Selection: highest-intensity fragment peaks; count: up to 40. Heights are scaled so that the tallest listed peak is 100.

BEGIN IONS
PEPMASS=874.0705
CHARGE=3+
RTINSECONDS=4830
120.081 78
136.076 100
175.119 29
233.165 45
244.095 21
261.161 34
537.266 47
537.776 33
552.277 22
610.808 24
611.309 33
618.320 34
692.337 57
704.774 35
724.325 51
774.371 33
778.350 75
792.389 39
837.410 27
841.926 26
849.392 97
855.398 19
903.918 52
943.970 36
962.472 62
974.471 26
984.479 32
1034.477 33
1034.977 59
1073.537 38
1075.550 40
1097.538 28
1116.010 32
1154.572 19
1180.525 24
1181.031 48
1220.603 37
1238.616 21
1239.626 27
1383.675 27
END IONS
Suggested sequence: LFEYGGFPPESNYLFLGDYVDR with a sodium ion in place of a proton (+21.982 Da) (unlocalised)
Confidence in the match: 0.40
Could also be: something unlisted, 0.60
Identified fragments: 175.12 y1, 552.28 y4, 724.33 y6, 837.41 y7, 984.48 y8, 855.40 y14 2+, 903.92 y15 2+, 1034.48 y18 2+, 1116.01 y19 2+, 1180.53 y20 2+, 261.16 b2, 233.17 a2, 120.08 Imm-F, 136.08 Imm-Y, 1034.98 y18 2+ isotope, 1181.03 y20 2+ isotope

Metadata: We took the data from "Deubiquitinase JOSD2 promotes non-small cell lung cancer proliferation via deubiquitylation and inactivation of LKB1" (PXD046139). Source species: Homo sapiens. Sample conditions: material: cell lysate affinity pull-down. Enzyme used for proteolysis: trypsin. Mass spectrometer: Q Exactive Plus. Fragmentation method: HCD.